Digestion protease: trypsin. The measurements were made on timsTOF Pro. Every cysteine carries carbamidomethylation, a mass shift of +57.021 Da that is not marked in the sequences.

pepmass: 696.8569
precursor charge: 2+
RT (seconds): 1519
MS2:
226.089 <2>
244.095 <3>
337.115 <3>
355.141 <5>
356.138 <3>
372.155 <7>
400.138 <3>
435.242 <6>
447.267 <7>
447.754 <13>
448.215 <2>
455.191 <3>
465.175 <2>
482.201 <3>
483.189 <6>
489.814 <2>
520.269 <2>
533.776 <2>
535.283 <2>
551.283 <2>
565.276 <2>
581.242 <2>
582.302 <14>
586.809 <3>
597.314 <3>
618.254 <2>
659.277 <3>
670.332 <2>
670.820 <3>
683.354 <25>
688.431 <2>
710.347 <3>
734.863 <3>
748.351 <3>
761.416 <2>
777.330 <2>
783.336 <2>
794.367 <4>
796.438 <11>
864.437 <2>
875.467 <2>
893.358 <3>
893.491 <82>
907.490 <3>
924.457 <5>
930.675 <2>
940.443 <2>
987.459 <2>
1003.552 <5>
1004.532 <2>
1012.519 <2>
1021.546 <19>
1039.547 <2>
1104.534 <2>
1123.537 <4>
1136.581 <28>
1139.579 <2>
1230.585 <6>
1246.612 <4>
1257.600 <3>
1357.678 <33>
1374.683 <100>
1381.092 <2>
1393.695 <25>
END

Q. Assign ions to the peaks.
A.
244.095 internal QD
372.155 b3
435.242 y3
482.201 b4-H2O
483.189 b4-NH3
565.276 y4-NH3
582.302 y4
683.354 y5
710.347 b6
794.367 b7-NH3
796.438 y6
875.467 y7-H2O
893.491 y7
940.443 b8-H2O
1003.552 y8-H2O
1004.532 y8-NH3
1021.546 y8
1136.581 y9
1246.612 y10-H2O

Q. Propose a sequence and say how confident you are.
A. QQDQPLTFYPR
Conf.: 0.99

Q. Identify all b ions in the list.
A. b3 and b6.

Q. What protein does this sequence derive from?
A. Choline transporter-like protein (L915_02517, W2HGR1), residues 77 to 87; number of other genes with the same peptide: 3.

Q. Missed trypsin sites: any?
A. Missed sites: 0.

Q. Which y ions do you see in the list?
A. y3, y4, y5, y6, y7, y8 and y9.